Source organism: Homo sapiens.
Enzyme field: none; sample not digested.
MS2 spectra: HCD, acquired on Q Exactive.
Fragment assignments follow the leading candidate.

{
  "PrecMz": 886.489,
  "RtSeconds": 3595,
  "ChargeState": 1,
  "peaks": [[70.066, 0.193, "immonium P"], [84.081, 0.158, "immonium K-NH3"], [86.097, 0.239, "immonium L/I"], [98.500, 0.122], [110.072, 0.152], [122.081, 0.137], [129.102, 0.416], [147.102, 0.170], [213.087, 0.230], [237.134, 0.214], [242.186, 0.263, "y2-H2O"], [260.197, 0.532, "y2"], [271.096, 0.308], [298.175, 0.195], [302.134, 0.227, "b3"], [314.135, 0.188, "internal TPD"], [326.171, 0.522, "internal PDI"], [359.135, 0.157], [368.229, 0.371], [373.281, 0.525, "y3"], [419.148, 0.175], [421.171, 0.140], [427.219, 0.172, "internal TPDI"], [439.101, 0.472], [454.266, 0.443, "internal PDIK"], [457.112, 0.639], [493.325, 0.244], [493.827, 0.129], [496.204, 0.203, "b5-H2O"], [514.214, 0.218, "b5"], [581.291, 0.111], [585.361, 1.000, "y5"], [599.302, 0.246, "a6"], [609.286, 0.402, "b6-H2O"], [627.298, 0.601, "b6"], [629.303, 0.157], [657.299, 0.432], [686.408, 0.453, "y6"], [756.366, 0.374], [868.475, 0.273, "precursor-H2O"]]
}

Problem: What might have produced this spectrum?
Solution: AETPDIKL
How sure: 99%
Also possible: nothing close
Another precursor seems to contribute: GEYAVHVL/1 at m/z 887.46, with y3 368.23, b4 421.17, b6 657.30, b7 756.37